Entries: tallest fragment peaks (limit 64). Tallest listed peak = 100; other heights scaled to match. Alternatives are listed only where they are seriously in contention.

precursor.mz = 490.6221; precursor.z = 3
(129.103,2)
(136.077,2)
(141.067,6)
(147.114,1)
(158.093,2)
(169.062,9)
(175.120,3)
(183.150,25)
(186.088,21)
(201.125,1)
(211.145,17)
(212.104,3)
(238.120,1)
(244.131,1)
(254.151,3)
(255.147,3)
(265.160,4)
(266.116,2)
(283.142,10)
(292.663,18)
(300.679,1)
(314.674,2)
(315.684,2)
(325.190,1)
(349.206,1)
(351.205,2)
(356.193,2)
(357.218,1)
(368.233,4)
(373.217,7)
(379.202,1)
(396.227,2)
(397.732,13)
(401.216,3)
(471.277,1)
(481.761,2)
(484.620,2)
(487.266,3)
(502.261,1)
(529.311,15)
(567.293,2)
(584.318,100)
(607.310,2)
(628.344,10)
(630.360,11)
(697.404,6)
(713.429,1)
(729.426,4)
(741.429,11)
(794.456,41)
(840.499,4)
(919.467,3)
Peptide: TQRLEIVTPERK, 99%
Elemental formula: C63H112N20O20
Theoretical neutral mass: 1468.8362 Da
Measured neutral mass: 1468.844 Da
Residues the ladder does not order: T1-E5, P9-R11
Identified fragments:
129.103: y1-18
147.114: y1
201.125: internal-VT
212.104: b2-18
265.160: y4^2+
314.674: b5^2+
315.684: y5^2+
471.277: b8^2+
484.620: precursor-18^3+
529.311: y4
628.344: b5
630.360: y5
729.426: y6
741.429: b6
840.499: b7
Likely interfering peptide: ANPLPNPTR/2 at m/z 490.27, with y1 175.120, b2 186.088, b3 283.142, b4 396.227, y4 487.266, y5 584.318, y6 697.404, y7 794.456

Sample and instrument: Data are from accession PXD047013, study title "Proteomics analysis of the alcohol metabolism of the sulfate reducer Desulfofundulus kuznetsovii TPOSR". This sample is of Desulfofundulus sp. TPOSR origin. The digest was prepared with trypsin. Acquisition: HCD on Orbitrap Exploris 480.